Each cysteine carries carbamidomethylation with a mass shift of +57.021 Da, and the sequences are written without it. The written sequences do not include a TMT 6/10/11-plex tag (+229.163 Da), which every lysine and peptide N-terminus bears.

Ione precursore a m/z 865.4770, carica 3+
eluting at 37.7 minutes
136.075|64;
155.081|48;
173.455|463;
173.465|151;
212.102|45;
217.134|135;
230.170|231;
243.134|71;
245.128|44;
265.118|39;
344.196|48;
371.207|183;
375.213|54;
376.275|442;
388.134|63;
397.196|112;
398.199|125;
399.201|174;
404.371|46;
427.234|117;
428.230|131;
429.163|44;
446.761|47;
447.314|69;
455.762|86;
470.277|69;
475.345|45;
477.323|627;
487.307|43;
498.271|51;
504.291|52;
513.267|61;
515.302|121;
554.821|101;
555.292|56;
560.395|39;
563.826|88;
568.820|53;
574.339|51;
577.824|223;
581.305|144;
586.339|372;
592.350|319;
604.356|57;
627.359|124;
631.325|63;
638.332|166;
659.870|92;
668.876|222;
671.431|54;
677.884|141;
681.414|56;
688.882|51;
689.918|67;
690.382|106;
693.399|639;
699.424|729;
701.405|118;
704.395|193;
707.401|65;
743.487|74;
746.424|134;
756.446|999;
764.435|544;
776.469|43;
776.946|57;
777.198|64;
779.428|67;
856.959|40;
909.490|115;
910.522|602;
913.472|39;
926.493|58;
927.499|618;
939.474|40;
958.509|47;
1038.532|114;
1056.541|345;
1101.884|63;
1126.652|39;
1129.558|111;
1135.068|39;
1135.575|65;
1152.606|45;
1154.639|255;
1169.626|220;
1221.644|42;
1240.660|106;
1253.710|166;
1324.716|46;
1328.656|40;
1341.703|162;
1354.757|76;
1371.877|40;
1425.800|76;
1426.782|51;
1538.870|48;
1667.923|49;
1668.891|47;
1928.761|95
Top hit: DGLALGPGPFVTALEYATDTK - 99%
Chemical formula: C113[13C]8H190N24[15N]2O36
Theoretical neutral mass: 2593.4045 Da
Precursor error: +1.8 ppm
Cleavages seen: 16 of 20
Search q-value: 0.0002
Protein match: Haloacid dehalogenase-like hydrolase domain-containing protein 2 (HDHD2, Q9H0R4)
Species: Homo sapiens
Order not shown by the fragments: D1-L3, P7-G8, P9-F10
Ions assigned:
136.08,imm Y
155.08,int(GP)
212.10,int(GPG)
217.13,int(PF-CO)
230.17,intact tag
243.13,int(LE)
245.13,int(PF)
344.20,int(PFV)
376.28,y1
399.20,int(PGPF)
477.32,y2
487.31,a3
498.27,int(PGPFV)
515.30,b3
574.34,y3-H2O
586.34,b4
592.35,y3
671.43,a5
681.41,b5-H2O
693.40,y4
699.42,b5
746.42,y5-H2O
756.45,b6
764.44,y5
909.49,y6-H2O
910.52,b8
927.50,y6
1038.53,y7-H2O
1056.54,y7
1126.65,a10
1152.61,y8-NH3
1154.64,b10
1169.63,y8
1240.66,y9
1253.71,b11
1341.70,y10
1354.76,b12
1425.80,b13
1538.87,b14
1667.92,b15

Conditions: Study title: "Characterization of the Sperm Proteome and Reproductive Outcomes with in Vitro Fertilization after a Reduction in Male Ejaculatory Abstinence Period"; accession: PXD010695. The sample is from Homo sapiens. Recorded for this sample: material: sperm from semen; clinical group: normal. Proteins were cut into peptides with trypsin. Precursors were fragmented using HCD; instrument: Orbitrap Fusion.